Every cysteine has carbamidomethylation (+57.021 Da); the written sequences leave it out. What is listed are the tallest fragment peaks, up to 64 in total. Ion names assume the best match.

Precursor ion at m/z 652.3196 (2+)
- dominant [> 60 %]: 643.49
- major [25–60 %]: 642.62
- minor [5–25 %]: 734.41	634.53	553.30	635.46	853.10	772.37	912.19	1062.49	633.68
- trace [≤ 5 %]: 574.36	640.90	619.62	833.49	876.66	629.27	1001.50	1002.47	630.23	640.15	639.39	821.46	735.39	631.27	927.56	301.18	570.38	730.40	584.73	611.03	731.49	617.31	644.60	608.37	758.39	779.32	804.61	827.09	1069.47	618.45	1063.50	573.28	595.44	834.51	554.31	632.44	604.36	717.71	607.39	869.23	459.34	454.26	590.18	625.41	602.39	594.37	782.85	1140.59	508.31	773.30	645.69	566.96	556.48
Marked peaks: y4 at 459.34; y5 at 574.36; y6 at 734.41; y7 at 833.49; y9 at 1062.49; b5 at 570.38; b6 at 730.40; b4-NH3 at 454.26; b5-NH3 at 553.30; b9-NH3 at 1069.47; precursor-H2O++ at 643.49; b5-NH3 isotope at 554.31; y6 isotope at 735.39; y7 isotope at 834.51; y9 isotope at 1063.50
Peptide call: QIDNVCDQLAK [99%]
PTMs: only the fixed ones
Calculated monoisotopic mass: 1302.6238 Da
Mass error: +0.6 ppm
Bonds covered: 5 of 10
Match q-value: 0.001
Observed mass: 1302.625 Da
Stretches of unproven order: Q1-I2, D3-N4, Q8-K11

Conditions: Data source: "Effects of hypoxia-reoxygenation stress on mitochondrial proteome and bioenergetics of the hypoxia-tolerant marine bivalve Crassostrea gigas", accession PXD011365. Sampled organism(s): Magallana gigas. For digestion, trypsin was used. Fragmentation by CID. Fragments were measured at unit resolution, so match them within 0.5 m/z.